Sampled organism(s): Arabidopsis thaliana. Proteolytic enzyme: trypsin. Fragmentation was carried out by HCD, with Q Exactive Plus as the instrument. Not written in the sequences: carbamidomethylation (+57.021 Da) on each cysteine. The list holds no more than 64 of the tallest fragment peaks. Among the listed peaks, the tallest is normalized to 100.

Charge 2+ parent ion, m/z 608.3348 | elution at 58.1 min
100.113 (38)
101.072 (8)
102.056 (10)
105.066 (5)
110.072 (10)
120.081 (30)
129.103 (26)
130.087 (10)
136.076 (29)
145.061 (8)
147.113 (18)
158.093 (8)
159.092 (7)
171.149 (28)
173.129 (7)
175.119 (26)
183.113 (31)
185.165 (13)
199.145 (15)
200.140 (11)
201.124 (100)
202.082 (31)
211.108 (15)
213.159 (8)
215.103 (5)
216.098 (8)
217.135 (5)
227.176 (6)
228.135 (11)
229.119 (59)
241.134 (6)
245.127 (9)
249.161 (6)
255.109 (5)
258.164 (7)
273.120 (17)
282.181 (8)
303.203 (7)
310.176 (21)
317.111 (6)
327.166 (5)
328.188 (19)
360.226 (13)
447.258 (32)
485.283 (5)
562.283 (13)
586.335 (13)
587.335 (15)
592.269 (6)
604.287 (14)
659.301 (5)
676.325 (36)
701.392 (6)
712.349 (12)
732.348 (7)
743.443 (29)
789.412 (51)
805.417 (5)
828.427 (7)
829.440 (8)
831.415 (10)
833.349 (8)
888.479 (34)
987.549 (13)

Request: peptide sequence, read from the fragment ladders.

The precursor appears at m/z 608.3348 with charge 2+; its neutral mass is 1214.655 Da.

The y-ion series, read from the C-terminus, with a start of 19.018 (water plus a proton):
y1 147.113: +128.095 = K
y? 303.203: +156.090 = a gap that fits R, or G + V (order open)
y? 360.226: +57.023 = G
y? 447.258: +87.032 = S
y? 562.283: +115.025 = D
y? 676.325: +114.042 = N
y? 789.412: +113.087 = L/I
y? 888.479: +99.067 = V
y? 987.549: +99.070 = V
The whole peptide (MH+) lies 228.11 above the last y ion, matching a gap that fits D + L/I, or E + V (order open)

b ions in order from the N-terminus, measured from a proton (1.007):
b2 229.119: +228.112 = a gap that fits D + L/I, or E + V, or M + P (order open)
b3 328.188: +99.069 = V

Partial sequence: {228.112}VVLNDSG{156.090}K. L stands for leucine or isoleucine, which have the same mass.

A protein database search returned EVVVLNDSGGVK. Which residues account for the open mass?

The gap of 228.112 is EV, calculated 228.111.
The gap of 156.090 is GV, calculated 156.090.
Whole peptide: calculated 1214.651 Da, measured 1214.655.

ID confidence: high
Fragment assignments:
y1 147.11
y3 303.20
y4 360.23
y5 447.26
y6 562.28
y7 676.33
y8 789.41
y9 888.48
y10 987.55
b2 229.12
b3 328.19
y1-H2O 129.10
y1-NH3 130.09
y7-NH3 659.30
b2-H2O 211.11
b3-H2O 310.18
a1 102.06
a2 201.12
internal SG 145.06
internal VV-CO 171.15
internal VL-CO 185.17
internal VV 199.15
internal LN-CO 200.14
internal SGG 202.08
internal VL 213.16
internal LN 228.14
internal NDS 317.11